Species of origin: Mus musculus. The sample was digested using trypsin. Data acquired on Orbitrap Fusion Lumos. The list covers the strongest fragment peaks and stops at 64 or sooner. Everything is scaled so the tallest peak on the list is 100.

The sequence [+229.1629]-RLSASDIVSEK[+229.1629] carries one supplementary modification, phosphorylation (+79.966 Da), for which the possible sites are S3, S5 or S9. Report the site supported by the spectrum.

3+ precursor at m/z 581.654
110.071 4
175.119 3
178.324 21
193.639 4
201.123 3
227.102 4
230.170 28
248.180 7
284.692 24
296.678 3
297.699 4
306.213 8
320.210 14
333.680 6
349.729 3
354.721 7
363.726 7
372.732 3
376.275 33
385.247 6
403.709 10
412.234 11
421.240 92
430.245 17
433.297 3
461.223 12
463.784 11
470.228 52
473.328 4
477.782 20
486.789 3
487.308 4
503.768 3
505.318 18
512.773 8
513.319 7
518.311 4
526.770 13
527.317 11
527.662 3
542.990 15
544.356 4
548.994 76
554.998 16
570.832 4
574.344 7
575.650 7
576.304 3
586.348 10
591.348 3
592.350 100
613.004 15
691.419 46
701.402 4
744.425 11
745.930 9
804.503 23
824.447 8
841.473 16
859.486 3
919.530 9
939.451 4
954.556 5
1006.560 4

Localization to S3 is in line with b3++ at 333.680 and y7 at 1006.560; localization to S5 is not. The assignment to S3 agrees with b6++ at 470.228, y3 at 592.350 and y4 at 691.419, while the assignment to S9 does not. So it is S3: [+229.1629]-RLS[+79.9663]ASDIVSEK[+229.1629].

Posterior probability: 99%
Assigned peaks: 592.350: y3, 421.240: b6-H3PO4++, 548.994: precursor-H3PO4+++, 470.228: b6++, 691.419: y4, 376.275: y1, 230.170: intact tag, 284.692: b3-H3PO4++, 804.503: y5, 477.782: b7-H3PO4++, 505.318: y2, 841.473: b6-H3PO4, 320.210: b4-H3PO4++, 526.770: b7++, 461.223: b6-H2O++, 527.317: b8-H3PO4++, 403.709: b5-H2O++, 919.530: y6, 575.650: precursor-H2O+++, 363.726: b5-H3PO4++, 574.344: y3-H2O, 333.680: b3++, 954.556: b7-H3PO4, 1006.560: y7, 487.308: y2-H2O, 570.832: b9-H3PO4++, 193.639: b1++, 939.451: b6, 576.304: b8++, 296.678: y3++